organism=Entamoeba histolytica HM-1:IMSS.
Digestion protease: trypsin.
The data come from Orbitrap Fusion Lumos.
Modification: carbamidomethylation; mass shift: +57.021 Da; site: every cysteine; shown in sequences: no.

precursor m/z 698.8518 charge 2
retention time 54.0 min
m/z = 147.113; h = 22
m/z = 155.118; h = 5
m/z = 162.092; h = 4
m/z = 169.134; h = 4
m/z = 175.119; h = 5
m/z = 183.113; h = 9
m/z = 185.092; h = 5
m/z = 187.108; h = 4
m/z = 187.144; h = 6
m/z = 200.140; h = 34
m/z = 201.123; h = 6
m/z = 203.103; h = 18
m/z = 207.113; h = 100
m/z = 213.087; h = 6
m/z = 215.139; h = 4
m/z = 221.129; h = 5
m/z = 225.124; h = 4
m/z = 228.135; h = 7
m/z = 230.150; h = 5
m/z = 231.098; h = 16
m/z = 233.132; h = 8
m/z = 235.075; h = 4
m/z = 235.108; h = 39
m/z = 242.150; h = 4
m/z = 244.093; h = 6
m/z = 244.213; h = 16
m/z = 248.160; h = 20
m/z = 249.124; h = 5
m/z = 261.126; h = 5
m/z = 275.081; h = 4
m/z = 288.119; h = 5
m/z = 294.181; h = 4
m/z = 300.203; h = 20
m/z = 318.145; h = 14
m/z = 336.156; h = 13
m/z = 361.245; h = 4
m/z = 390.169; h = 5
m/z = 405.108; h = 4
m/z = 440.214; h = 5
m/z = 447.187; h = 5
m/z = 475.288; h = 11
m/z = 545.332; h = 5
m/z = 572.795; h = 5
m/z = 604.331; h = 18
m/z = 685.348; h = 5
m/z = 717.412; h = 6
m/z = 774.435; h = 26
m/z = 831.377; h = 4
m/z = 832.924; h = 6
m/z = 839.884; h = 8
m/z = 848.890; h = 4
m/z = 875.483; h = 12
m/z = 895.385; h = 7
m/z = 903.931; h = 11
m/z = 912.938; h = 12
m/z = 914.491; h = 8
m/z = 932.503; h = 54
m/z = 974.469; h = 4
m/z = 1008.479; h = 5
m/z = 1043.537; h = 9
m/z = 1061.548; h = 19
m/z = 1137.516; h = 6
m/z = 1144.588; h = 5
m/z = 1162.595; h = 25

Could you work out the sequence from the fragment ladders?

The 2+ precursor ion, m/z 698.8518, has neutral mass 1395.689 Da.

The y ions, taken from the C-terminus, build up from water plus a proton (19.018):
y1 147.113: +128.095 = K
y2 248.160: +101.047 = T
y3 361.245: +113.085 = L/I
y4 475.288: +114.043 = N
y5 604.331: +129.043 = E
y6 717.412: +113.081 = L/I
y7 774.435: +57.023 = G
y8 875.483: +101.048 = T
y9 932.503: +57.020 = G
y10 1061.548: +129.045 = E
y11 1162.595: +101.047 = T
From the final y ion to the whole peptide (MH+): 234.10 = possibly A + Y, or F + S, or H + P (order not shown)

The b series is read from the N-terminus and starts from a proton (1.007):
b2 235.108: +234.101 = possibly A + Y, or F + S, or H + P (order not shown)
b3 336.156: +101.048 = T

Partial sequence: [gap 234.101]TEGTGLENLTK. I and L are not distinguished.

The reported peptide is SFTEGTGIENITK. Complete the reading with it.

234.101 Da is SF, whose residues add up to 234.100.
Peptide mass: 1395.688 Da (calculated).

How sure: 0.99
Marked peaks:
y1 147.113
y2 248.160
y3 361.245
y4 475.288
y5 604.331
y6 717.412
y7 774.435
y8 875.483
y9 932.503
y10 1061.548
y11 1162.595
b2 235.108
b3 336.156
y2-H2O 230.150
y9-H2O 914.491
y10-H2O 1043.537
y11-H2O 1144.588
y11-H2O++ 572.795
b3-H2O 318.145
b4-H2O 447.187
a2 207.113
internal IT-CO 187.144
internal NI-CO 200.140
internal TE-CO 203.103
internal TE-H2O 213.087
internal IT 215.139
internal FT-CO 221.129
internal NI 228.135
internal TE 231.098
internal EN 244.093
internal FT 249.124
internal TEG 288.119